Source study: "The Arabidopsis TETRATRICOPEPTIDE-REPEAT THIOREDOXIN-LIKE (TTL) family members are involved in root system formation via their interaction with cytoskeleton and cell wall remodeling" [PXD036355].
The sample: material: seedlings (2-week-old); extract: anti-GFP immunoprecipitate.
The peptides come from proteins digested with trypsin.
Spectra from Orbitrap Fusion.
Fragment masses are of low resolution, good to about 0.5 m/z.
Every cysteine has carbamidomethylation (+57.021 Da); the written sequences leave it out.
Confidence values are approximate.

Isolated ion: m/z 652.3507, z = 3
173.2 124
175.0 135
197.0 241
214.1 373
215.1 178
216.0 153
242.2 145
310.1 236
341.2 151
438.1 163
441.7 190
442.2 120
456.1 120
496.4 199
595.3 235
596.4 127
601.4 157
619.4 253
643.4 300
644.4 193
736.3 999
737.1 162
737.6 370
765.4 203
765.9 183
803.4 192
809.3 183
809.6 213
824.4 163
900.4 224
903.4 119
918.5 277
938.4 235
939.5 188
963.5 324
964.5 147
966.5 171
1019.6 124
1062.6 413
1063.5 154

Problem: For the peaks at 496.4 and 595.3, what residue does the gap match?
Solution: The residue mass of valine (V) is 99.1, which matches the gap of 98.9.

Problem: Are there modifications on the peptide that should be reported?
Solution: Negative.

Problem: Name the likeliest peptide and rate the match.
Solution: KLFDDPTTVETIVSVYK 0.99

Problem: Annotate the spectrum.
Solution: 214.1 is a2; 918.5 is b8; 619.4 is b5; 310.1 is y2; 938.4 is y8; 595.3 is y5; 809.6 is y7; 496.4 is y4; 601.4 is b5-H2O; 242.2 is b2

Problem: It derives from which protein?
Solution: Protein RDM16 (RDM16, Q9C7E7), residues 642 to 658 (not unique: other genes encoding it, 2).

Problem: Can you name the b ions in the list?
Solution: b2, b5 and b8.